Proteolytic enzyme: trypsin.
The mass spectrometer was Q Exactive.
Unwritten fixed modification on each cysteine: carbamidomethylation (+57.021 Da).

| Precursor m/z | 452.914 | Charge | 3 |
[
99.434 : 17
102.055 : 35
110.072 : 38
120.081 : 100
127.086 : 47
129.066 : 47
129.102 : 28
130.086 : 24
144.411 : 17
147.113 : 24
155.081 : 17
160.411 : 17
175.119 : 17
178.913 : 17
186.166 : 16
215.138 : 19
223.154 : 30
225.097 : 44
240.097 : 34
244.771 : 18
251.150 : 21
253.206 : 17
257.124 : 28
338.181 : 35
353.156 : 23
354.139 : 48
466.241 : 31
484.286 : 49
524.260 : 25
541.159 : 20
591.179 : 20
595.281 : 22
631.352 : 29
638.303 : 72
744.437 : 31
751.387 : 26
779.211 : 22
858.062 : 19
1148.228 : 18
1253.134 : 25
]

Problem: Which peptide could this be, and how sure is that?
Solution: QQNLELFSHLK
Match confidence: confident
Lower-ranked matches: none close

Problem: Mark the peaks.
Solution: 102.055 -> immonium E; 110.072 -> immonium H; 120.081 -> immonium F; 129.102 -> y1-H2O; 130.086 -> y1-NH3; 147.113 -> y1; 223.154 -> internal HL-CO; 225.097 -> internal SH; 240.097 -> b2-NH3; 251.150 -> internal HL; 257.124 -> b2; 338.181 -> internal SHL; 353.156 -> b3-H2O; 354.139 -> b3-NH3; 466.241 -> b4-H2O; 484.286 -> y4; 595.281 -> b5-H2O; 631.352 -> y5; 744.437 -> y6

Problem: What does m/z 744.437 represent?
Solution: It is y6 at m/z 744.437: the last 6 residues (LFSHLK), charge 1+.

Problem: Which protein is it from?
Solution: Uncharacterized protein (LOC115574503, A0A671X3S2), residues 256 to 266.

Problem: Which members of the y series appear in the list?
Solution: y1, y4, y5 and y6.